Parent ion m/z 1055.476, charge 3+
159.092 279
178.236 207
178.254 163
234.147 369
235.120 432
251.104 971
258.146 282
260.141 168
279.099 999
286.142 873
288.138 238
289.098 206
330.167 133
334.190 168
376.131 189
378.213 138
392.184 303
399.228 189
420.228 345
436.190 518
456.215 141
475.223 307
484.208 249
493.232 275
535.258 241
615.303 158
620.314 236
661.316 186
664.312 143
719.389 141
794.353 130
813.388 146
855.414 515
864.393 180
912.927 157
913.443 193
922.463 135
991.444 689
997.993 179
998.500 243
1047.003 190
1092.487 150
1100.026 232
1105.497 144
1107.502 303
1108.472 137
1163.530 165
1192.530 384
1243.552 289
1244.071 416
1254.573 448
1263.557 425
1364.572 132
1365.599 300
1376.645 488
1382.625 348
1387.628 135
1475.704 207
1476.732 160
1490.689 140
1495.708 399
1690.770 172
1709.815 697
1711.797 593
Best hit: DYITWC(+57.02)QSAC(+57.02)GIPHVLASNPTEEVC(+57.02)EK [very strong, 99%]
PTMs: carbamidomethylation on C6, carbamidomethylation on C10 and carbamidomethylation on C25 | Calculated monoisotopic mass: 3163.4049 Da | Share of listed intensity explained: 52% | Backbone bonds with an ion: 14 of 26 | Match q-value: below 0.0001 | Species: Caenorhabditis elegans | Stretches of unproven order: D1-Y2, C6-I12, P13-H14, P20-E22, C25-K27
Assigned peaks:
436.190  y3+
535.258  y4+
664.312  y5+
991.444  y8+
1105.497  y9+
1192.530  y10+
1263.557  y11+
1376.645  y12+
1475.704  y13+
1709.815  y15+
855.414  y15++
1243.552  y22++
279.099  b2+
392.184  b3+
493.232  b4+
258.146  y2-H2O+
1047.003  y19-H2O++
475.223  b4-H2O+
251.104  a2+
235.120  internal PH
260.141  internal TW-CO
288.138  internal TW
289.098  internal C(+57.02)Q
334.190  internal PHV
376.131  internal C(+57.02)QS
159.092  imm W

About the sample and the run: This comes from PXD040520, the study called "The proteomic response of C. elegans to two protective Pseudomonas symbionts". Material from Caenorhabditis elegans was analysed. Experimental condition: material: whole body; genotype: wild type; treatment: Pseudomonas lurida MYb11; time: 12 h post L4 (young adult); medium: peptone-free medium plates. The digesting enzyme was trypsin. Fragmentation was carried out by HCD, with Orbitrap Fusion Lumos as the instrument.